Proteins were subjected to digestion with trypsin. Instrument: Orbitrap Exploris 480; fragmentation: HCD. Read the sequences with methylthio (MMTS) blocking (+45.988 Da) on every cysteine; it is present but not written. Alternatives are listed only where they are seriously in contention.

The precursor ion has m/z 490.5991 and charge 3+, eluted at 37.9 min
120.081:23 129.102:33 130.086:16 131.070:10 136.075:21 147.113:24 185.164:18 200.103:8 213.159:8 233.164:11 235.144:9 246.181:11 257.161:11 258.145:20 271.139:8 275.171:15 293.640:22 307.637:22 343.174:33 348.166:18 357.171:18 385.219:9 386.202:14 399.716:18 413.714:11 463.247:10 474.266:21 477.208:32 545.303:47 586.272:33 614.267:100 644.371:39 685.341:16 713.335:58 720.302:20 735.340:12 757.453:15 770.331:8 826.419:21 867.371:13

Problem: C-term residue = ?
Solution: Lysine, K.

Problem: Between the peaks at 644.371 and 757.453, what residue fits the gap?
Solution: The residue matching the gap of 113.082 is leucine or isoleucine (L/I), residue mass 113.084.

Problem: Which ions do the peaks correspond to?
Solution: y1 +K 147.113, y2 +Q 275.171, y4 +AQ 474.266, y5 +A 545.303, y6 +V 644.371, y7 +I 757.453, b3 +(pyro)-QVH 348.166, b4 +E 477.208, b5 +H 614.267, b5++ 307.637, b6 +V 713.335, b6++ 357.171, b7 +I 826.419, b7++ 413.714, b8++ +V 463.247, y1-H2O 129.102, y1-NH3 130.086, y2-H2O 257.161, y2-NH3 258.145, y3-H2O 385.219, y3-NH3 386.202, a5 586.272, a6 685.341, VI-CO internal 185.164, AQ internal 200.103, VI internal 213.159, AAQ internal 271.139

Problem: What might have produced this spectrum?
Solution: (pyro)-QVHEHVIVAAQQK (0.99)

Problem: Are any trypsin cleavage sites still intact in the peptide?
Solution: None were missed.